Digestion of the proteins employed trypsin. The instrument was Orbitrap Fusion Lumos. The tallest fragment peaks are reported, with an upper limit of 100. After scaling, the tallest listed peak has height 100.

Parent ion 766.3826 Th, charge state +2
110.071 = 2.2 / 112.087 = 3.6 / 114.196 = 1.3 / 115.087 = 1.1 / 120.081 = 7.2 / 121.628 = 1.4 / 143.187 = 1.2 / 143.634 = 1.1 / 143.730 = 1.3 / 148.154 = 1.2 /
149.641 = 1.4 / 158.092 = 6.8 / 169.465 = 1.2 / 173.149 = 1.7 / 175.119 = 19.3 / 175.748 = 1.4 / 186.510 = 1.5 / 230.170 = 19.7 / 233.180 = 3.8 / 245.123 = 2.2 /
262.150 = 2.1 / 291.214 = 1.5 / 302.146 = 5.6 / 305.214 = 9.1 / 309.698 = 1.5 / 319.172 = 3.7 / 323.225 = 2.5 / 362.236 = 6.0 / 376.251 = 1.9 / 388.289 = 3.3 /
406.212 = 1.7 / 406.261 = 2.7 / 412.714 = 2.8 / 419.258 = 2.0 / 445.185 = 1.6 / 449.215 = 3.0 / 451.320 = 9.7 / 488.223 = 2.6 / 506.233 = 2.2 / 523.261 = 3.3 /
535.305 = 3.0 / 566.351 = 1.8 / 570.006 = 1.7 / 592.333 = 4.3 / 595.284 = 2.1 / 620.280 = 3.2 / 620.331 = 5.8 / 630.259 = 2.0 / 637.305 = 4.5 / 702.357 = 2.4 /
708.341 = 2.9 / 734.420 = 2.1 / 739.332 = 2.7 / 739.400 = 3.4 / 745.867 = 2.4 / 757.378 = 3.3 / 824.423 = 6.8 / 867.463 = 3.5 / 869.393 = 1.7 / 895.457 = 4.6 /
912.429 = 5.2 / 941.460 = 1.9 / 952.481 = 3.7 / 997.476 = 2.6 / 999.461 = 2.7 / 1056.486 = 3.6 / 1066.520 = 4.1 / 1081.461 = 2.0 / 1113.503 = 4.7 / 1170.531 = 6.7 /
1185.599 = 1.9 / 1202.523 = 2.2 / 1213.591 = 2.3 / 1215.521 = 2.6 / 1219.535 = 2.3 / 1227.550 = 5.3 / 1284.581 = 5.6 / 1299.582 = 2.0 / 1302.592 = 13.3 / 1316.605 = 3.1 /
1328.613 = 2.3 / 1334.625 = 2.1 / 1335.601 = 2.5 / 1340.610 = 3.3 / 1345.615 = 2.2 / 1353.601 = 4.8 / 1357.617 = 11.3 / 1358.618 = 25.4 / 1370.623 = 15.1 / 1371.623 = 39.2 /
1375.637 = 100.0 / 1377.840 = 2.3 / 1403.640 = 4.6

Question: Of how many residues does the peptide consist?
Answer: Number of residues: 15.

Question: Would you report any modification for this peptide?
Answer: Yes, the peptide bears a TMTpro tag on the N-terminus.

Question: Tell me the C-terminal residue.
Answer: Arginine [R].

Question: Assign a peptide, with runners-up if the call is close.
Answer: [+304.2071]-GGGGSFGAGGGFGSR (confidence 0.99)

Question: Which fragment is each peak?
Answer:
175.119	y(1)
305.214	intact tag
120.081	imm F
824.423	b(7)
158.092	y(1)-NH3
1170.531	y(14)
362.236	b(1)
620.331	b(5)
302.146	y(3)-NH3
912.429	y(10)
1113.503	y(13)
895.457	b(8)
637.305	y(7)
592.333	a(5)
1066.520	b(11)
952.481	b(9)
319.172	y(3)
1056.486	y(12)
112.087	imm R-NH3
867.463	a(8)
757.378	prec-H2O(2+)
523.261	y(5)
620.280	y(7)-NH3
449.215	y(4)-NH3
708.341	y(8)
999.461	y(11)
1213.591	b(12)
506.233	y(5)-NH3
245.123	y(2)-NH3
262.150	y(2)
419.258	b(2)
1185.599	a(12)